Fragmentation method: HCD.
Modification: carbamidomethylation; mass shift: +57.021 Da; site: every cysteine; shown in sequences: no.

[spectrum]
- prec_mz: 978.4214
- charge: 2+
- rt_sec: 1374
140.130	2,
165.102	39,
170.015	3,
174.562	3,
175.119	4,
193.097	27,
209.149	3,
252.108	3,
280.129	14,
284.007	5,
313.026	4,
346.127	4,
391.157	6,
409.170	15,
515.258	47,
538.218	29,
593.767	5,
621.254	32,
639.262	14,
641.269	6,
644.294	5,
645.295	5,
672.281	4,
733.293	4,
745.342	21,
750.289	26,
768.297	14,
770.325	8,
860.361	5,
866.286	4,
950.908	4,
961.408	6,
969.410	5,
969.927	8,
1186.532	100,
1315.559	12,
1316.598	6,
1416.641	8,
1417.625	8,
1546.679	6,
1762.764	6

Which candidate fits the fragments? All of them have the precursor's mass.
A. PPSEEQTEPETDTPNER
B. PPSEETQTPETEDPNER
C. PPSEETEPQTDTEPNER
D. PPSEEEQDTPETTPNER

Final answer: C, PPSEETEPQTDTEPNER. The b and y ions that match come to 4 for A, 6 for B, 12 for C and 4 for D.

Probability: 99%
Ions assigned: 175.119 y1 | 515.258 y4 | 644.294 y5 | 745.342 y6 | 860.361 y7 | 961.408 y8 | 1186.532 y10 | 593.767 y10^2+ | 1315.559 y11 | 1416.641 y12 | 641.269 b6 | 770.325 b7 | 969.410 precursor-18^2+ | 969.927 precursor-17^2+ | 672.281 internal-PQTDTE